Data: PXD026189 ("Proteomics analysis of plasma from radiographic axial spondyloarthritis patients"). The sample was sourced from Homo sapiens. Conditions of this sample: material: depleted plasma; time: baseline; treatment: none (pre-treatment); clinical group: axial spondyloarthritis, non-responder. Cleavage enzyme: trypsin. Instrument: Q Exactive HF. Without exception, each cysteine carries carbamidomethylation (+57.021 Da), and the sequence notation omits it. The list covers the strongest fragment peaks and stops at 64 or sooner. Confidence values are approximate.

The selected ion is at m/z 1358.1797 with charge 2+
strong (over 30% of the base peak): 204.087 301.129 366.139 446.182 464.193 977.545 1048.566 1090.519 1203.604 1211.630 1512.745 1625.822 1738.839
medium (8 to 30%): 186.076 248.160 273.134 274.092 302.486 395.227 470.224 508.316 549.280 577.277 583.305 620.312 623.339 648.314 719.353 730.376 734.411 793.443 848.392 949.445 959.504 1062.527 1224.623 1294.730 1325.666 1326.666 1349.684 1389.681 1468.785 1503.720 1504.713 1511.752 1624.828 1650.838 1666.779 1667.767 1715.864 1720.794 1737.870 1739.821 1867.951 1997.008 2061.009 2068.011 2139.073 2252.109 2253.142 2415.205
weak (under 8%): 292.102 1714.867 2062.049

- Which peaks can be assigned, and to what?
  248.160 [y2]; 273.134 [a2]; 301.129 [b2]; 395.227 [y3]; 446.182 [b3-H2O]; 464.193 [b3]; 470.224 [int PSGID]; 508.316 [y4]; 549.280 [a4]; 577.277 [b4]; 583.305 [int PSGIDI]; 623.339 [y5]; 648.314 [b5]; 719.353 [b6]; 793.443 [y7]; 848.392 [b7]; 1048.566 [y10]; 1062.527 [a9]; 1090.519 [b9]; 1203.604 [b10]; 1211.630 [y11]; 1326.666 [y12]; 1389.681 [b11]; 1504.713 [b12]; 1512.745 [y13]; 1625.822 [y14]; 1667.767 [b13]; 1720.794 [b14-H2O]; 1867.951 [y16]; 1997.008 [y17]; 2068.011 [y18]; 2139.073 [y19]; 2415.205 [y21]

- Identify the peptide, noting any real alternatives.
  HYYIAAEEIIWN(deam)YAPSGIDIFTK (prob. 98%)

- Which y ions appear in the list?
  y2, y3, y4, y5, y7, y10, y11, y12, y13, y14, y16, y17, y18, y19 and y21.

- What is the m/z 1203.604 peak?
  The ion b10 gives the peak at m/z 1203.604; it corresponds to the first 10 residues (HYYIAAEEII), charge 1+.